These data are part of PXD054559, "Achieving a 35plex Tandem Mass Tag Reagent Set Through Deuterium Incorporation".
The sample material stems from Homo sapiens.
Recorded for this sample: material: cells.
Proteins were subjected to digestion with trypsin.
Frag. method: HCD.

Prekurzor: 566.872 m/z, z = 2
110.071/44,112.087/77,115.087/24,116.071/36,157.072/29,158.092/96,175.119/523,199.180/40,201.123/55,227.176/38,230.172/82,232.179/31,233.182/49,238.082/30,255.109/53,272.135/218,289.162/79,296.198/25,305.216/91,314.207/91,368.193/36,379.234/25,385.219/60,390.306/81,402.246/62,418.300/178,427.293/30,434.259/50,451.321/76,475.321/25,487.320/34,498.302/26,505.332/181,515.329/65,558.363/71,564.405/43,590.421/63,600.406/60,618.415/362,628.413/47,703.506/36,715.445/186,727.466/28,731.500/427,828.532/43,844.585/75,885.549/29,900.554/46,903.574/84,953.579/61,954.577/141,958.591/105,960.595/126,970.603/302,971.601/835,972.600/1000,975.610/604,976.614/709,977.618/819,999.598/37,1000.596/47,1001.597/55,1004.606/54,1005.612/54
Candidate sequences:
1. (tmtpro)-LSLILNR - 55%
2. (tmtpro)-LSLIINR - 30%
3. (tmtpro)-ISILINR - 15%
Leucine and isoleucine cannot be told apart here.
Precursor neutral mass: 1131.729 Da
Fragment annotation under the best match:
ion	m/z
y1	175.12
y2	289.16
y3	402.25
y4	515.33
y5	628.41
y6	715.45
b1	418.30
b2	505.33
b3	618.42
b4	731.50
b5	844.59
y1-NH3	158.09
y2-NH3	272.14
y3-NH3	385.22
y4-NH3	498.30
b2-H2O	487.32
b3-H2O	600.41
a1	390.31
a3	590.42
a4	703.51
precursor-NH3(2+)	558.36
internal SLI-H2O	296.20
internal SLI	314.21
internal SLIL	427.29
immonium R-NH3	112.09
tag ion	305.22